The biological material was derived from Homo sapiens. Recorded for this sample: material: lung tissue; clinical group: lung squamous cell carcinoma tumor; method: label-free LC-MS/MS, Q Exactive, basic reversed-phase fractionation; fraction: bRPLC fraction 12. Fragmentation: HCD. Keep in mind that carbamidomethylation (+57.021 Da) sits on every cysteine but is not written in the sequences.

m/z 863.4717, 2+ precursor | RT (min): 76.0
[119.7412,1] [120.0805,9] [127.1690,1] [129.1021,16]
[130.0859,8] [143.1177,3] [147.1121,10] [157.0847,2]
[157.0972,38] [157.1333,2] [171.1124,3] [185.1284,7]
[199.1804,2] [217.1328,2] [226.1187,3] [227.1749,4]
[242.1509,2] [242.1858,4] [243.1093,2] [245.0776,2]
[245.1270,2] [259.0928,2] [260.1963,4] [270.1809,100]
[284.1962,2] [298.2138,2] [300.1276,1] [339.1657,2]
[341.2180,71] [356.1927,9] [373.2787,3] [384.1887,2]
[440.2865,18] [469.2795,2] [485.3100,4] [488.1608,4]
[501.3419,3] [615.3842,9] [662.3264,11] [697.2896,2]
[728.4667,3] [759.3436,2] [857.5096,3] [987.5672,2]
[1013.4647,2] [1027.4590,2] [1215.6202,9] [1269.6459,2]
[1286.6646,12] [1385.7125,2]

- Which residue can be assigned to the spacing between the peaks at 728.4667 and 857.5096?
  The spacing of 129.0429 matches glutamate (E), whose residue mass is 129.0426.

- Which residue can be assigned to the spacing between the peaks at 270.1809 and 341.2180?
  It works out to 71.0371, which fits alanine (A) (residue mass 71.0371).

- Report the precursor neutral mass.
  1724.929 Da, found by subtracting 1.00728 from the m/z and multiplying the difference by 2.

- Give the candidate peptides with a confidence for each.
  (carb)-LLAVANDEELNQLLK (near certain)

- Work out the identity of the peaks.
  a1 = 129.1021, y1-17 = 130.0859, int AV-28 = 143.1177, y1 = 147.1121, b1 = 157.0972, int LA-28 = 157.1333, int AV = 171.1124, int LA = 185.1284, int LL-28 = 199.1804, int LL = 227.1749, int QL = 242.1509, a2 = 242.1858, int NQ = 243.1093, int DE = 245.0776, int EE = 259.0928, y2 = 260.1963, b2 = 270.1809, int LAV = 284.1962, b3 = 341.2180, int LNQ = 356.1927, y3 = 373.2787, b4 = 440.2865, int LNQL = 469.2795, int NDEE = 488.1608, y4 = 501.3419, y5 = 615.3842, y6 = 728.4667, y7 = 857.5096, y10 = 1215.6202, y11 = 1286.6646

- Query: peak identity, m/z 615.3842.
  The peak at m/z 615.3842 is assigned to y5, which represents the last 5 residues (NQLLK), charge 1+.

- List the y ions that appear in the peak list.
  y1, y2, y3, y4, y5, y6, y7, y10 and y11.

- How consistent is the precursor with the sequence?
  The calculated m/z is 863.4727, so the error is -1.2 ppm.